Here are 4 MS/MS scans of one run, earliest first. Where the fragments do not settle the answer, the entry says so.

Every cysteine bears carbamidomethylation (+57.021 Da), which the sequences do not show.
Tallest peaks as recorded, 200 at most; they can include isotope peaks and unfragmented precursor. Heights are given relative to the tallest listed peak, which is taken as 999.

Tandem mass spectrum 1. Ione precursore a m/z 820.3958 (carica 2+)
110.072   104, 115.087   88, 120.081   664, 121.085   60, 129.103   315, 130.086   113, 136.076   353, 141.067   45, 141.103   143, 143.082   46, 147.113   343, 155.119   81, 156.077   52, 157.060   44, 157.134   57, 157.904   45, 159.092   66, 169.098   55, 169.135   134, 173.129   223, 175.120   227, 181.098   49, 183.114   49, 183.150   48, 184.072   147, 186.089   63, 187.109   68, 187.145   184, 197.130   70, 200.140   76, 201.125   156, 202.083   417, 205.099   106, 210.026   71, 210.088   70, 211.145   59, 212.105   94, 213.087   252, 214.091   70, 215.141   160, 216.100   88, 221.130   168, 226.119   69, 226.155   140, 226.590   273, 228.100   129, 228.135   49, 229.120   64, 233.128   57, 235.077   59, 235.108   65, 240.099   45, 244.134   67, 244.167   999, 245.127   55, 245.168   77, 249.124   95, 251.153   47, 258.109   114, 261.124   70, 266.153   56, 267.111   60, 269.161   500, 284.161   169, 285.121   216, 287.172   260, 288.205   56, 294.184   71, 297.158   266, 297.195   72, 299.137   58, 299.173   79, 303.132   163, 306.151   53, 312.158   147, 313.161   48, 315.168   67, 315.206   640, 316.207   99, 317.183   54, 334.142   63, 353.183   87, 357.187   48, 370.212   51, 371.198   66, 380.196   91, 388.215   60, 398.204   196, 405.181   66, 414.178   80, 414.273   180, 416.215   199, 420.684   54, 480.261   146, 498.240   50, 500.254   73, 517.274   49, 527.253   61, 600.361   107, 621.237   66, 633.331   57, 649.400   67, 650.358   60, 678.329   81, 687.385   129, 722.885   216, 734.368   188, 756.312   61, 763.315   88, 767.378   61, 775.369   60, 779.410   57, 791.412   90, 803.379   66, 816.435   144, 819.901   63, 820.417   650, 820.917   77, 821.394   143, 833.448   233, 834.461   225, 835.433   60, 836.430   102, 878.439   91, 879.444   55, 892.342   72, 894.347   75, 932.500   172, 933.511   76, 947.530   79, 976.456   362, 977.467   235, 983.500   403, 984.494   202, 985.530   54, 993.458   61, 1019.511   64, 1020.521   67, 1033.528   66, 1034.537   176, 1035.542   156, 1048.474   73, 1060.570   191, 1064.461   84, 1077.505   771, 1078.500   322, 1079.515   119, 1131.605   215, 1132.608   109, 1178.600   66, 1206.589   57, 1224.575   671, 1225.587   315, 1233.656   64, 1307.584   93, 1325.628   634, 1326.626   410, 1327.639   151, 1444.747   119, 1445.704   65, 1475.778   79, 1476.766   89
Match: GGSITFTCESWVAPK (confidence 50%) or GGSLTFTCESWVAPK (confidence 50%)
Fragment ions (best match): 147.113 y1+, 244.167 y2+, 315.206 y3+, 414.273 y4+, 600.361 y5+, 687.385 y6+, 816.435 y7+, 976.456 y8+, 1077.505 y9+, 1224.575 y10+, 1325.628 y11+, 202.083 b3+, 315.168 b4+, 416.215 b5+, 129.103 y1-H2O+, 130.086 y1-NH3+, 226.155 y2-H2O+, 297.195 y3-H2O+, 184.072 b3-H2O+, 297.158 b4-H2O+, 398.204 b5-H2O+, 1307.584 b12-H2O+, 287.172 a4+, 141.103 int AP-CO, 169.098 int AP, 173.129 int SI-CO, 183.114 int SI-H2O, 187.145 int IT-CO, 197.130 int IT-H2O, 201.125 int SI, 215.141 int IT, 221.130 int TF-CO, 249.124 int TF, 120.081 F immonium, 159.092 W immonium, 121.085 F immonium M+1, 245.168 y2+ M+1, 316.207 y3+ M+1, 977.467 y8+ M+1, 1078.500 y9+ M+1, 1225.587 y10+ M+1, 1326.626 y11+ M+1, 1327.639 y11+ M+2

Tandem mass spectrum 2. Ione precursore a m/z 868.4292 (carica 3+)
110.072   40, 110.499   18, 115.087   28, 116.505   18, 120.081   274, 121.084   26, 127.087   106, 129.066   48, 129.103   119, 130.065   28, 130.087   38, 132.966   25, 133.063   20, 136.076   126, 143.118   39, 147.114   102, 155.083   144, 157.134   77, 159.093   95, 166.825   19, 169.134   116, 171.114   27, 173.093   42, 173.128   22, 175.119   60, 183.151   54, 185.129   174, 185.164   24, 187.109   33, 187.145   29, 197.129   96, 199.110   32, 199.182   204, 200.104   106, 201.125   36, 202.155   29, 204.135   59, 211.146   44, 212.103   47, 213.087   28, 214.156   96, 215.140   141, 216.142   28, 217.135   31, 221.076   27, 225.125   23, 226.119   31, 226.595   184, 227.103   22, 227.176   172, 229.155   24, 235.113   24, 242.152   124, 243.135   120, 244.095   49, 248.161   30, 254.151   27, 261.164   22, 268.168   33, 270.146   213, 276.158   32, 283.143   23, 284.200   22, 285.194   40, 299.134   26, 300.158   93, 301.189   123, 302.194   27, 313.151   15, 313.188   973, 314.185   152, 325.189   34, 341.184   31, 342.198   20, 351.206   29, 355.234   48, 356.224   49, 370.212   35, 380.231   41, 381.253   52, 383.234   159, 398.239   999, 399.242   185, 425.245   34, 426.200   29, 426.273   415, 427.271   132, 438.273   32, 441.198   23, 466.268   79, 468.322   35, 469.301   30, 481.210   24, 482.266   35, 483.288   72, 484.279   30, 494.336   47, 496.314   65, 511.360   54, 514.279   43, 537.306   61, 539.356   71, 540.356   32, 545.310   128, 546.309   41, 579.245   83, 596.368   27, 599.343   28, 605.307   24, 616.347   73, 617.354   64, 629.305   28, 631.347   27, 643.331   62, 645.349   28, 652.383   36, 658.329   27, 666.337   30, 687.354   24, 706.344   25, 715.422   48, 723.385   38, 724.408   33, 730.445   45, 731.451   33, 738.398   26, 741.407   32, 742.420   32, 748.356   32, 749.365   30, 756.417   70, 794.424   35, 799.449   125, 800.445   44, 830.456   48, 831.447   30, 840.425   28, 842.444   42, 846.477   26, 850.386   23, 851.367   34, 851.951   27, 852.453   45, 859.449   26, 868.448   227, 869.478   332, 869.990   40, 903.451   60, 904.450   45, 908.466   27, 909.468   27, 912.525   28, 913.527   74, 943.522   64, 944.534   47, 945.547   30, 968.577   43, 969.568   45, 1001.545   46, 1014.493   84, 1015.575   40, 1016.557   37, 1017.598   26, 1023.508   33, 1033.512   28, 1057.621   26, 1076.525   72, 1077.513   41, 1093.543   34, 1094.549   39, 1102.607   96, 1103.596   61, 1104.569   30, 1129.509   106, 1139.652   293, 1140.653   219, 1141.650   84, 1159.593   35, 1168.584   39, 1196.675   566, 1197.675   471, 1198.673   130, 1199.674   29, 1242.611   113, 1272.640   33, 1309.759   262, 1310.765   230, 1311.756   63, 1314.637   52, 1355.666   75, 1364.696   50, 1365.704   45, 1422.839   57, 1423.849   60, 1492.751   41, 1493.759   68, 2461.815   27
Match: GPLENLLDHLDN[Ammonia-loss]PVANNAWAFATK (confidence 30%) or another sequence or form (confidence 70%)
Fragment ions: 147.114 y1+, 248.161 y2+, 466.268 y4+, 537.306 y5+, 723.385 y6+, 794.424 y7+, 908.466 y8+, 1093.543 y10+, 1168.584 y21++, 155.083 b2+, 268.168 b3+, 852.453 b8+, 1102.607 b10+, 1314.637 b12+, 706.344 b13++, 129.103 y1-H2O+, 130.087 y1-NH3+, 301.189 y3-H2O+, 225.125 y4-NH3++, 1076.525 y10-NH3+, 1272.640 y12-NH3+, 1492.751 b14-H2O+, 127.087 a2+, 110.072 H immonium, 120.081 F immonium, 159.093 W immonium, 121.084 F immonium M+1, 302.194 y3-H2O+ M+1, 909.468 y8+ M+1, 1094.549 y10+ M+1, 1493.759 b14-H2O+ M+1

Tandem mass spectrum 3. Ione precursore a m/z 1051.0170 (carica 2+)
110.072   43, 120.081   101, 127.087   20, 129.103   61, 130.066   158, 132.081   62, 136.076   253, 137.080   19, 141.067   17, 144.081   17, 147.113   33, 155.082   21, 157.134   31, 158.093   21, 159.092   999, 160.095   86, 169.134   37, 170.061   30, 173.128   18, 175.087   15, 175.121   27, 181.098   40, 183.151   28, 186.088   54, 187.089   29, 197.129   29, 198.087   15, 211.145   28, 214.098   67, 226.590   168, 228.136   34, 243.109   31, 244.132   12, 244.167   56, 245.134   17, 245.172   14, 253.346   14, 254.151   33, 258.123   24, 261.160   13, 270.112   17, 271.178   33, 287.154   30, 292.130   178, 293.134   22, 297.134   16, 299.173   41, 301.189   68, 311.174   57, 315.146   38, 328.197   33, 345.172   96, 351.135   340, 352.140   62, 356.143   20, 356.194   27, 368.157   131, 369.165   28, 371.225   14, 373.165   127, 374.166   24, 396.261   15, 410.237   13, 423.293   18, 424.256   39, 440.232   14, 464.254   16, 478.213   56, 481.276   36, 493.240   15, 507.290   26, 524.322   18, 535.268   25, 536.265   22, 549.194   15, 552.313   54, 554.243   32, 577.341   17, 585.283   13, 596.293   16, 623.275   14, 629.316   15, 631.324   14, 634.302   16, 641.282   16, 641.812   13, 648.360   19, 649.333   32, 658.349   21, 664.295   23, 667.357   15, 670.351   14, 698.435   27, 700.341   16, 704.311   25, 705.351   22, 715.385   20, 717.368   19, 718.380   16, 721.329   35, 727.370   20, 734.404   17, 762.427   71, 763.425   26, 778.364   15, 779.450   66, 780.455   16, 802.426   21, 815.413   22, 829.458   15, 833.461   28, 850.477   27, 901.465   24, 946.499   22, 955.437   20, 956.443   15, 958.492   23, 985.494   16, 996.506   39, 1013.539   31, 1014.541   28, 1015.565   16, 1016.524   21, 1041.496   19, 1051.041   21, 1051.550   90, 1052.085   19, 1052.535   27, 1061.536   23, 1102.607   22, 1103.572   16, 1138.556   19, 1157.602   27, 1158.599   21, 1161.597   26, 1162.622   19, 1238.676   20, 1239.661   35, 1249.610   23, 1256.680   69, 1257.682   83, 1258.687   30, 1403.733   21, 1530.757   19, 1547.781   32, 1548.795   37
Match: GGALGPVNIAYSGVYQWWY (confidence 99%)
Chemical formula: C102H137N23O26
Precursor mass error: +4.3 ppm
Matched intensity: 44%
Bond coverage: 11 of 18
Cleavage: one end was not made by the enzyme
Fragment ions: 368.157 y2+, 554.243 y3+, 186.088 b3+, 299.173 b4+, 356.194 b5+, 552.313 b7+, 779.450 b9+, 850.477 b10+, 1013.539 b11+, 1157.602 b13+, 1256.680 b14+, 1547.781 b16+, 664.295 y4-H2O+, 648.360 b8-H2O+, 649.333 b8-NH3+, 762.427 b9-NH3+, 833.461 b10-NH3+, 996.506 b11-NH3+, 1238.676 b14-H2O+, 1239.661 b14-NH3+, 1530.757 b16-NH3+, 158.093 a3+, 271.178 a4+, 328.197 a5+, 524.322 a7+, 244.132 int SGV, 254.151 int GPV, 311.174 int PVN, 424.256 int PVNI, 478.213 int YQW, 136.076 Y immonium, 159.092 W immonium, 137.080 Y immonium M+1, 160.095 W immonium M+1, 763.425 b9-NH3+ M+1, 780.455 b9+ M+1, 1014.541 b11+ M+1, 1158.599 b13+ M+1, 1257.682 b14+ M+1, 1258.687 b14+ M+2, 1548.795 b16+ M+1

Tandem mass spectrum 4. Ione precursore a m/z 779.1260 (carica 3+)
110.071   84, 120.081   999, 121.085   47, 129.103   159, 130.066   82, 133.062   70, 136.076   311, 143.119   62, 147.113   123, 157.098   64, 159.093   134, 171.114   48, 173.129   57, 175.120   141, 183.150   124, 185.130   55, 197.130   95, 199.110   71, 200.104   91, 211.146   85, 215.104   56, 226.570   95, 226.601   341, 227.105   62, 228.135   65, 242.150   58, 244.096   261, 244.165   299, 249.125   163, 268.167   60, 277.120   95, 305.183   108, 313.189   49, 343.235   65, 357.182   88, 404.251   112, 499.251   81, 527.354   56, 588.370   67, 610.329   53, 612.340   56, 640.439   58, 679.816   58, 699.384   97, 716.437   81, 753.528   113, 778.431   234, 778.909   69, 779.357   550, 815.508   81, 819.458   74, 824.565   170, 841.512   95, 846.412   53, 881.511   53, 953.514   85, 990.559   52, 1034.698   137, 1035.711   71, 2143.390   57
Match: EFAPTTAQLLNNPLAILALVPK picked at isotope +1 (confidence 85%) or another sequence or form (confidence 15%)
Chemical formula: C109H180N26O30
Matched intensity: 37%
Bond coverage: 10 of 21
Fragment ions: 147.113 y1+, 244.165 y2+, 343.235 y3+, 527.354 y5+, 640.439 y6+, 753.528 y7+, 824.565 y8+, 1034.698 y10+, 277.120 b2+, 846.412 b8+, 129.103 y1-H2O+, 249.125 a2+, 313.189 int AQL, 499.251 int PTTAQ, 612.340 int PTTAQL, 120.081 F immonium, 121.085 F immonium M+1

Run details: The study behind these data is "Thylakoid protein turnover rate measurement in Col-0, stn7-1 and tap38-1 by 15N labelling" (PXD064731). Sample: Arabidopsis thaliana. Thylakoid proteins reduced (TCEP), alkylated (iodoacetamide), trypsin in-solution digest, C18 desalting; nano-LC (Ultimate 3000, PepMap C18) on Orbitrap Exploris 240 with a long acetonitrile gradient; 15N metabolic labelling for turnover. Sample details: strain: Col-0; genotype: wild type; treatment: 15N metabolic labelling. Digestion: trypsin. Instrument = Orbitrap Exploris 240; fragmentation = HCD.